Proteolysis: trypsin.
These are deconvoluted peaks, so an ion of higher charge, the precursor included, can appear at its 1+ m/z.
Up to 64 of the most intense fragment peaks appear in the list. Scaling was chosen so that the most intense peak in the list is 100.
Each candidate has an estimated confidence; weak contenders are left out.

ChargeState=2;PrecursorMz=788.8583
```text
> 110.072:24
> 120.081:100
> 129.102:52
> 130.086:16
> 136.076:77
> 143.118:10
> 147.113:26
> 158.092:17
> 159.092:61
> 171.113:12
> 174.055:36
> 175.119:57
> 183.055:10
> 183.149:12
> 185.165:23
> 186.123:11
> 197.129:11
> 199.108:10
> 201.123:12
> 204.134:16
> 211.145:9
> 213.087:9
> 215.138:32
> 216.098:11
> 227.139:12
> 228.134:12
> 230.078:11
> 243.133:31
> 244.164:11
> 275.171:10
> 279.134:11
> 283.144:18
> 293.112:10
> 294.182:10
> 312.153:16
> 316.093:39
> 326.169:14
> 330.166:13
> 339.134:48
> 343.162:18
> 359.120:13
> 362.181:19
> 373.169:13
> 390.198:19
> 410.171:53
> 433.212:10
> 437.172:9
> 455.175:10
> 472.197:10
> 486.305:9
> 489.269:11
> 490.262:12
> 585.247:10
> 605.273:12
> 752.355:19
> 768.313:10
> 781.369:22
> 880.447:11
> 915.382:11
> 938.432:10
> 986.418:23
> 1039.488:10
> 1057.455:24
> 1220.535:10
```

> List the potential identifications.
GLWYAAFYGDEER (prob. 99%)

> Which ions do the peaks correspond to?
- 120.081: imm(F)
- 136.076: imm(Y)
- 143.118: a2
- 158.092: y1-NH3
- 159.092: imm(W)
- 171.113: b2
- 175.119: y1
- 768.313: y6
- 915.382: y7
- 986.418: y8
- 1057.455: y9
- 1220.535: y10

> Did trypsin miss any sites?
No site was missed.

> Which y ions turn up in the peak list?
y1, y6, y7, y8, y9 and y10.

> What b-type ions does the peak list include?
b2.

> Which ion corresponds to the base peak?
m/z 120.081 is labelled imm(F), which refers to the immonium ion of phenylalanine.